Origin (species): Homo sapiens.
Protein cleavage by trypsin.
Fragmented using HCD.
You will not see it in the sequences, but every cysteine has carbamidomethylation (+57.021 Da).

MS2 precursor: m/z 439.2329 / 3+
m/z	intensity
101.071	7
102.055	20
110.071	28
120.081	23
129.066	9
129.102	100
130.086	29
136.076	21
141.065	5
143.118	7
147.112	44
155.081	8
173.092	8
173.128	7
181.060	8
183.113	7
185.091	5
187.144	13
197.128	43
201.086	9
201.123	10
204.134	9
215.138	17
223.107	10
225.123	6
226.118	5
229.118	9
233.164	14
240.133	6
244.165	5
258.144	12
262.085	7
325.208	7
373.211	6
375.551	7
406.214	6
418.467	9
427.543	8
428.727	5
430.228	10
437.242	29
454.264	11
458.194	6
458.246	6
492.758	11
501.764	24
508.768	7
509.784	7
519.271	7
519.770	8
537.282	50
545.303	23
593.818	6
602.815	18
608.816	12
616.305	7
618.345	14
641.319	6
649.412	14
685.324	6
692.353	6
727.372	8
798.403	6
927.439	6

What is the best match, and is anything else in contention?
ELAEQRAELEK - confident

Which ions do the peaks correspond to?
{"101.071": "immonium Q", "102.055": "a1", "129.102": "y1-H2O", "130.086": "y1-NH3", "147.112": "y1", "215.138": "a2", "225.123": "b2-H2O", "258.144": "y2-H2O", "373.211": "y6²⁺", "428.727": "y7-NH3²⁺", "437.242": "y7²⁺", "492.758": "y8-H2O²⁺", "501.764": "y8²⁺", "537.282": "y9²⁺", "593.818": "y10²⁺", "727.372": "b6", "798.403": "b7", "927.439": "b8"}

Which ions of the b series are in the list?
b6, b7 and b8.

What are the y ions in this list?
y1, y6, y7, y8, y9 and y10.